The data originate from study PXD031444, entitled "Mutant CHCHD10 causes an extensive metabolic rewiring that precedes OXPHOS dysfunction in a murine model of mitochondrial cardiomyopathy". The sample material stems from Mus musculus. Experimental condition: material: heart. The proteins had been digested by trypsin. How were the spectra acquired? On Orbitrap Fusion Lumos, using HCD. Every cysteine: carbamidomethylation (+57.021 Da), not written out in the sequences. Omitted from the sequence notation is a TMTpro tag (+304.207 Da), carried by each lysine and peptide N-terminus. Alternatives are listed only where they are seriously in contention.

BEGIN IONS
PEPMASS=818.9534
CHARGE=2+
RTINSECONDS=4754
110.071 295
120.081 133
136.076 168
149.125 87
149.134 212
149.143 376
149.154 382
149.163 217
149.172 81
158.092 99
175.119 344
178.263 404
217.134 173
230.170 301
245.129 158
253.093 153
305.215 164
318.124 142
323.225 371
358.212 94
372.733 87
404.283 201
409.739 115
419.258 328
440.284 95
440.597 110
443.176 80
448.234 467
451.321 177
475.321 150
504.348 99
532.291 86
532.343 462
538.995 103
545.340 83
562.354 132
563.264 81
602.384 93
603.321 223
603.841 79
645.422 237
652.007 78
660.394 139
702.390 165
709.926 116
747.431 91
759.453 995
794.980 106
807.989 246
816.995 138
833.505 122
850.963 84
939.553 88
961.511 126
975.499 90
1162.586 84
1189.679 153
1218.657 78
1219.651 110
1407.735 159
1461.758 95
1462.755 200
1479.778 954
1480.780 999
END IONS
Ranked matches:
1) GLSLSALQDLCR - strong
PTMs: only the fixed ones | Monoisotopic mass: 1635.8939 Da | Intensity explained: 15% | From protein: Troponin I, slow skeletal muscle (Tnni1, Q9WUZ5) | Residues: 56-67 | Taxon: Mus musculus | Stretches of unproven order: G1-L2, L4-A6, L7-Q8, L10-C11
Fragment matches: 158.092 -> y1-NH3 | 175.119 -> y1 | 305.215 -> whole tag | 318.124 -> y2-NH3 | 448.234 -> y3 | 475.321 -> b2 | 562.354 -> b3 | 563.264 -> y4 | 833.505 -> b6 | 1162.586 -> y10 | 1189.679 -> b9